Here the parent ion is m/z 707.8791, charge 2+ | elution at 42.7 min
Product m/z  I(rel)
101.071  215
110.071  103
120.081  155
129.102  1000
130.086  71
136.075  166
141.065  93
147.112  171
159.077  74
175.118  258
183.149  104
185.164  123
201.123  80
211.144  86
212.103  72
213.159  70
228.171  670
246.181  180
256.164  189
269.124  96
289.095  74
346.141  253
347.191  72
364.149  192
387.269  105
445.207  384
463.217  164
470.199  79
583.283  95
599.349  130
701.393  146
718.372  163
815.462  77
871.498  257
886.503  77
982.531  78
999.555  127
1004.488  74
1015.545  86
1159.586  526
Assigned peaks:
ion	m/z
y(1)	147.112
y(3)	347.191
y(8)	815.462
y(9)	886.503
y(10)	1015.545
b(2)	159.077
y(1)-H2O	129.102
y(1)-NH3	130.086
b(2)-H2O	141.065
b(3)-H2O	269.124
b(6)-NH3	583.283
immonium Q	101.071
Rank 1: GTQLEAGLQAVAEK, probability 0.90
Mods: none; Formula: C60H103N17O22; Calculated monoisotopic mass: 1413.7464 Da; Matched intensity: 30%; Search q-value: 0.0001; Organism: Phaeodactylum tricornutum; Order not fixed by the main ion series: G1-T2, Q3-L4, G7-V11, A12-E13

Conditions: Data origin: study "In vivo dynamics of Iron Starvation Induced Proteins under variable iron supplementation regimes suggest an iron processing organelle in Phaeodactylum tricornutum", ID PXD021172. The sample analysed here came from Phaeodactylum tricornutum. Recorded for this sample: material: cells. Enzymatic digestion was performed using trypsin. Which instrument? Q Exactive Plus.